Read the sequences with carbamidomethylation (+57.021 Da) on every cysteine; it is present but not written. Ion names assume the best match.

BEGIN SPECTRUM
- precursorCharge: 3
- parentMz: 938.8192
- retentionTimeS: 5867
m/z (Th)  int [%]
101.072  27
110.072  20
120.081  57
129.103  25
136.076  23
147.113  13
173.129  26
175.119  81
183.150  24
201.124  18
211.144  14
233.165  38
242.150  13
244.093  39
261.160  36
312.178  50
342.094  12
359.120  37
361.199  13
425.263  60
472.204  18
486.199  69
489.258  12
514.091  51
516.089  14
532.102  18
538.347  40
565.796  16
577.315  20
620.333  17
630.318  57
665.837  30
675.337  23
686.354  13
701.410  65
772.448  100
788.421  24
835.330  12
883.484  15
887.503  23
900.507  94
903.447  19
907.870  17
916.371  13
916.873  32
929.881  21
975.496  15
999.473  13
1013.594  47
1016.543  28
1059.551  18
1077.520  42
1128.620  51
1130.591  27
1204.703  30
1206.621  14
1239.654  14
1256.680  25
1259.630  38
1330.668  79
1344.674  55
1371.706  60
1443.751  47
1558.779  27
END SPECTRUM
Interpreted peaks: 175.119 y1 +R | 312.178 y2 +H | 425.263 y3 +L | 538.347 y4 +I | 701.410 y5 +Y | 772.448 y6 +A | 900.507 y7 +Q | 1013.594 y8 +L | 1128.620 y9 +D | 1256.680 y10 +Q | 1371.706 y11 +D | 686.354 y11 2+ | 261.160 b2 +IF | 887.503 b7 | 1016.543 b8 +E | 1130.591 b9 +N | 565.796 b9 2+ | 1259.630 b10 +E | 630.318 b10 2+ | 1330.668 b11 +A | 665.837 b11 2+ | 1443.751 b12 +I | 1558.779 b13 +D | 883.484 y7-NH3 | 1239.654 y10-NH3 | 620.333 y10-NH3 2+ | 233.165 a2 | 242.150 int. LQ | 244.093 int. EN | 359.120 int. DQD | 472.204 int. IDQD | 101.072 Imm-Q | 110.072 Imm-H | 120.081 Imm-F | 136.076 Imm-Y
Best match: IFLDRLEENEAIDQDLQAYILHR, probability 99%
Modifications: none; Molecular formula: C125H196N34O40; Theoretical neutral mass: 2813.4348 Da; Mass error: +0.3 ppm; Share of listed intensity explained: 68%; Cleavages seen: 17 of 22; Source protein: Protein TANC2 (TANC2, Q9HCD6); Position in protein: 595-617; Organism: Homo sapiens; Observed mass: 2813.436 Da; Residues whose order the peaks leave open: I1-F2, L3-E7

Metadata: Organism(s): Homo sapiens. Sample conditions: material: bladder tissue; method: LC-MS/MS, Q Exactive HF. Enzymatic digestion was performed using trypsin. Fragmentation = HCD.